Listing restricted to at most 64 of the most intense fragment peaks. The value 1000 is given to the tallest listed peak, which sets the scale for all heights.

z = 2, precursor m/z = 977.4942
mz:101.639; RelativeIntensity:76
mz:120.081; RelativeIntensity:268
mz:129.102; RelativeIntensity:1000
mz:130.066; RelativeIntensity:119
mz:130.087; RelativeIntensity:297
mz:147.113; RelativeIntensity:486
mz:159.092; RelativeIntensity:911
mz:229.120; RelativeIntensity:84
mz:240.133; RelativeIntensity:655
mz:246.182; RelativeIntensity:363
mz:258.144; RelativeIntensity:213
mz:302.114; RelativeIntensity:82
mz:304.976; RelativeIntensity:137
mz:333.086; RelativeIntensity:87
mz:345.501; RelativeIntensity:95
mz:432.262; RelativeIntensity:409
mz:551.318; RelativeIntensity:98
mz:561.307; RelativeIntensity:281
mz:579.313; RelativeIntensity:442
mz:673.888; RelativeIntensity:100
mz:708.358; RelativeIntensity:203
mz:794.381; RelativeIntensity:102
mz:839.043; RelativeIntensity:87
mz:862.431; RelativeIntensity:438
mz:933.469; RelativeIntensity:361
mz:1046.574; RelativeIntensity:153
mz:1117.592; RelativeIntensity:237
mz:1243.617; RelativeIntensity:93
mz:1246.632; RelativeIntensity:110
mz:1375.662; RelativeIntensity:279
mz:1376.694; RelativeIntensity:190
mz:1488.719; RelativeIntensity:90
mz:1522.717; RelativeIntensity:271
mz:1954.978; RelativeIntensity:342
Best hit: [-17.0265]-QPEKLEEALASVEDWVK [0.99]
Modified residues: cyclisation to pyroglutamate on the N-terminus
Error: +0.4 ppm
Cleavages seen: 8 of 16
Peak annotations:
mz:101.639; RelativeIntensity:76; ann:?
mz:120.081; RelativeIntensity:268; ann:?
mz:129.102; RelativeIntensity:1000; ann:y1-H2O+
mz:130.066; RelativeIntensity:119; ann:?
mz:130.087; RelativeIntensity:297; ann:y1-NH3+
mz:147.113; RelativeIntensity:486; ann:y1+
mz:159.092; RelativeIntensity:911; ann:imm W
mz:229.120; RelativeIntensity:84; ann:int(VE)
mz:240.133; RelativeIntensity:655; ann:int(EK-H2O)
mz:246.182; RelativeIntensity:363; ann:y2+
mz:258.144; RelativeIntensity:213; ann:int(EK)
mz:302.114; RelativeIntensity:82; ann:int(DW)
mz:304.976; RelativeIntensity:137; ann:?
mz:333.086; RelativeIntensity:87; ann:?
mz:345.501; RelativeIntensity:95; ann:?
mz:432.262; RelativeIntensity:409; ann:y3+
mz:551.318; RelativeIntensity:98; ann:a5+
mz:561.307; RelativeIntensity:281; ann:b5-H2O+
mz:579.313; RelativeIntensity:442; ann:b5+
mz:673.888; RelativeIntensity:100; ann:?
mz:708.358; RelativeIntensity:203; ann:b6+
mz:794.381; RelativeIntensity:102; ann:?
mz:839.043; RelativeIntensity:87; ann:?
mz:862.431; RelativeIntensity:438; ann:y7+
mz:933.469; RelativeIntensity:361; ann:y8+
mz:1046.574; RelativeIntensity:153; ann:?
mz:1117.592; RelativeIntensity:237; ann:y10+
mz:1243.617; RelativeIntensity:93; ann:?
mz:1246.632; RelativeIntensity:110; ann:y11+
mz:1375.662; RelativeIntensity:279; ann:?
mz:1376.694; RelativeIntensity:190; ann:?
mz:1488.719; RelativeIntensity:90; ann:?
mz:1522.717; RelativeIntensity:271; ann:b14+
mz:1954.978; RelativeIntensity:342; ann:?

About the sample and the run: Biological source: Bacillus subtilis subsp. subtilis str. 168. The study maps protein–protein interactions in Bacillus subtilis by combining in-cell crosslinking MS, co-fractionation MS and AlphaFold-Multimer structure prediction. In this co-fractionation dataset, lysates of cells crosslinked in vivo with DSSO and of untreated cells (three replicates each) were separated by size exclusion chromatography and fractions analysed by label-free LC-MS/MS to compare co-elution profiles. Recorded for this sample: strain: 168. Digested with trypsin. What were the spectra measured on? Q Exactive.